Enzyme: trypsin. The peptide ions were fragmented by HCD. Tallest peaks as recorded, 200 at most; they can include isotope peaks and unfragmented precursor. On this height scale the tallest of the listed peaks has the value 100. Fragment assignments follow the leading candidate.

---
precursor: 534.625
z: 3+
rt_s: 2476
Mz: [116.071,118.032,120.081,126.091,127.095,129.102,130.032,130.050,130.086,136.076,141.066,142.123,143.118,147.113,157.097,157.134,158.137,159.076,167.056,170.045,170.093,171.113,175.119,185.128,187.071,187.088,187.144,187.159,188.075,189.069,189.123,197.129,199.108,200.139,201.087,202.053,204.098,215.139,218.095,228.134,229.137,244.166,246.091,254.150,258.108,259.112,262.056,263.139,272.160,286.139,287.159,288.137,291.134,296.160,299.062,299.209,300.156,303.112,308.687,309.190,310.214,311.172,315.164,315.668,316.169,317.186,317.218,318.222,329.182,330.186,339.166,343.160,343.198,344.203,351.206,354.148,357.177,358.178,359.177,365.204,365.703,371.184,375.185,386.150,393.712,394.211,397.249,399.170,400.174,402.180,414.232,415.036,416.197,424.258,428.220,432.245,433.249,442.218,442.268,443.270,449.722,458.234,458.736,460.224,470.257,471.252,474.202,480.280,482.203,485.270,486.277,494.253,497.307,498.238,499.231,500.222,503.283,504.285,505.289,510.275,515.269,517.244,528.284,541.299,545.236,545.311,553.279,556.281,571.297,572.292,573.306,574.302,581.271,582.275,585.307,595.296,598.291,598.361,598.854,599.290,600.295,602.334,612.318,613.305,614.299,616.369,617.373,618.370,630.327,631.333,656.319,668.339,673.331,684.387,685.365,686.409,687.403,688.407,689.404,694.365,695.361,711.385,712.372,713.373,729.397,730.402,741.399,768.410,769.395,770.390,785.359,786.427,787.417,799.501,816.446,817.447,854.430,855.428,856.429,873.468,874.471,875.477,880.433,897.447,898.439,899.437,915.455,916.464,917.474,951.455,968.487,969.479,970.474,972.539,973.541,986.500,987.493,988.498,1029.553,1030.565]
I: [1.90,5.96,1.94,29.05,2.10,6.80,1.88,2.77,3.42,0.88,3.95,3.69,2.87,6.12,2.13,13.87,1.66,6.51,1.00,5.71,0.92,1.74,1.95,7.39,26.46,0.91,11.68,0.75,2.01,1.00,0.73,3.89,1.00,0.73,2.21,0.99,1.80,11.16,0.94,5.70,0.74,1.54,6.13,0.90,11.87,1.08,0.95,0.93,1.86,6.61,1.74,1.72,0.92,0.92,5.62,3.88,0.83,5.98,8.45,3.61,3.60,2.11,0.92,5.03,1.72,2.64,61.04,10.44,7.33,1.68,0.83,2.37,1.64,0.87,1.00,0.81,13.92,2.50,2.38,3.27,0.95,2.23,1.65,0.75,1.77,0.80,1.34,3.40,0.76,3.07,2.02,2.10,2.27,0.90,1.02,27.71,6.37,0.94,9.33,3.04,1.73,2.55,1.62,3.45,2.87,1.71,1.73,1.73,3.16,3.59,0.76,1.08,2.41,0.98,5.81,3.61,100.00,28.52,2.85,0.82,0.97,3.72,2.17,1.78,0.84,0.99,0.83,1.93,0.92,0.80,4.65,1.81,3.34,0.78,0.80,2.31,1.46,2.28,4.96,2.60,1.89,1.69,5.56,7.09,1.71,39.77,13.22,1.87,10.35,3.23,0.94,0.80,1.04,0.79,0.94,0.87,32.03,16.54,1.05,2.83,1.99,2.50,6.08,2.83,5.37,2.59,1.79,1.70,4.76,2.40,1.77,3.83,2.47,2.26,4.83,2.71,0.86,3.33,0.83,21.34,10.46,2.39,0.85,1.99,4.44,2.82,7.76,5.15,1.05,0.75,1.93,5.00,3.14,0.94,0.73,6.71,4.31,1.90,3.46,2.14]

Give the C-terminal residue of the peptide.
Lysine [K].

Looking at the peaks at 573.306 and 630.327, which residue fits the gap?
Taking the difference yields 57.021, in agreement with glycine (G), residue mass 57.021.

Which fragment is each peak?
147.11 = y1; 317.22 = y2; 432.25 = y3; 503.28 = y4; 616.37 = y5; 308.69 = y5 2+; 687.40 = y6; 816.45 = y7; 873.47 = y8; 972.54 = y9; 1029.55 = y10; 694.37 = y13 2+; 215.14 = b2; 442.27 = b4; 573.31 = b5; 630.33 = b6; 729.40 = b7; 915.46 = b9; 986.50 = b10; 129.10 = y1-H2O; 130.09 = y1-NH3; 299.21 = y2-H2O; 414.23 = y3-H2O; 485.27 = y4-H2O; 598.36 = y5-H2O; 572.29 = y11-NH3 2+; 685.37 = y13-H2O 2+; 197.13 = b2-H2O; 310.21 = b3-H2O; 424.26 = b4-H2O; 556.28 = b5-NH3; 612.32 = b6-H2O; 613.31 = b6-NH3; 711.39 = b7-H2O; 712.37 = b7-NH3; 768.41 = b8-H2O; 769.40 = b8-NH3; 897.45 = b9-H2O; 898.44 = b9-NH3; 968.49 = b10-H2O; 969.48 = b10-NH3; 187.14 = a2; 545.31 = a5; 602.33 = a6; 157.10 = int GV; 157.13 = int AI-CO; 159.08 = int GE-CO; 185.13 = int AI; 187.07 = int GE; 189.07 = int MG; 200.14 = int LN-CO; 201.09 = int EA; 218.10 = int NM-CO; 228.13 = int LN; 246.09 = int NM; 258.11 = int GEA; 286.14 = int DK[Acetyl]; 288.14 = int MGV; 300.16 = int IAD; 303.11 = int NMG; 311.17 = int TLN-H2O; 329.18 = int TLN; 343.16 = int GVGE; 357.18 = int ADK[Acetyl]; 359.18 = int LNM; 402.18 = int NMGV; 416.20 = int LNMG; 460.22 = int TLNM; 470.26 = int IADK[Acetyl]; 126.09 = immonium K(ac)-NH3; 143.12 = immonium K(ac); 127.10 = immonium K(ac)-NH3 13C; 158.14 = int AI-CO 13C; 229.14 = int LN 13C; 259.11 = int GEA 13C; 309.19 = y5 2+ 13C; 318.22 = y2 13C; 330.19 = int TLN 13C; 358.18 = int ADK[Acetyl] 13C; 433.25 = y3 13C; 443.27 = b4 13C; 486.28 = y4-H2O 13C; 504.29 = y4 13C; 505.29 = y4 13C2; 617.37 = y5 13C; 631.33 = b6 13C; 688.41 = y6 13C; 689.40 = y6 13C2; 713.37 = b7-NH3 13C; 730.40 = b7 13C; 817.45 = y7 13C; 874.47 = y8 13C; 875.48 = y8 13C2; 899.44 = b9-NH3 13C; 916.46 = b9 13C; 917.47 = b9 13C2; 970.47 = b10-NH3 13C; 973.54 = y9 13C; 1030.57 = y10 13C

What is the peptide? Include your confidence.
ITLNMGVGEAIADK[Acetyl]K (confidence 0.90)

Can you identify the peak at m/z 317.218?
mz=317.218; ion=y2; description=the last 2 residues (KK), charge 1+